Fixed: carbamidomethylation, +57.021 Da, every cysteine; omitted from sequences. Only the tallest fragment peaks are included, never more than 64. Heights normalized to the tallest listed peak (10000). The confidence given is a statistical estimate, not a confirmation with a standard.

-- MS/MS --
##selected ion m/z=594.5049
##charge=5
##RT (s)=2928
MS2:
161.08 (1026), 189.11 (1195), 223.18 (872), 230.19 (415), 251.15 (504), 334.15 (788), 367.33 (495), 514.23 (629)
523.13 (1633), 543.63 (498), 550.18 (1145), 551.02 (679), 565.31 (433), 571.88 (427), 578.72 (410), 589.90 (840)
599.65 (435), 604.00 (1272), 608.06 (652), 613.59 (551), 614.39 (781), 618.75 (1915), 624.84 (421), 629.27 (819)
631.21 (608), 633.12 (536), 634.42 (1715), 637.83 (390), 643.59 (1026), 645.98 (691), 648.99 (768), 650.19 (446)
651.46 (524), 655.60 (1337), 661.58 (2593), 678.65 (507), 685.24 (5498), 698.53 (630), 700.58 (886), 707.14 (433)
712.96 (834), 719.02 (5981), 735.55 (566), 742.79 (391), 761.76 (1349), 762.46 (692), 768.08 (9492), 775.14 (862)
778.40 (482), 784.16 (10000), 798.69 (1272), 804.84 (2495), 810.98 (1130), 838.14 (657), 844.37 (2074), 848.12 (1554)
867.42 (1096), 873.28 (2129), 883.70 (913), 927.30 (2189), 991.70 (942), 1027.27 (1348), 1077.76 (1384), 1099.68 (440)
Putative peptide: TSYSTQFTAESAKPALADNKFLEHRR
Conf.: very high, 99%
Runners-up: -
Mods: none; Elemental formula: C130H202N38O42; Calculated mass: 2967.4839 Da; Mass error: +1.4 ppm; Explained intensity: 60%; Protein match: Microtubule-associated protein 6 (MAP6, A0A6J0V473); Precursor neutral mass: 2967.488 Da
Ion assignments: 784.16 is y13++; 768.08 is y20+++; 719.02 is y19+++; 685.24 is y18+++; 661.58 is y17+++; 927.30 is y16++; 873.28 is y23+++; 844.37 is y22+++; 848.12 is y14++; 1077.76 is y19++; 1027.27 is y18++; 189.11 is b2; 161.08 is a2; 643.59 is y10++; 991.70 is y17++; 883.70 is y15++; 775.14 is y13-H2O++; 334.15 is b3-H2O; 608.06 is y9++; 735.55 is y12++; 1099.68 is y8

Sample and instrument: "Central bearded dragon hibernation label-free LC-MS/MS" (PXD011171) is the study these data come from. Taxonomy: Pogona vitticeps. Proteolysis was carried out with trypsin. Tandem mass spectra were obtained on Orbitrap Fusion Lumos. Low-resolution MS/MS; allow 0.5 m/z on fragment masses.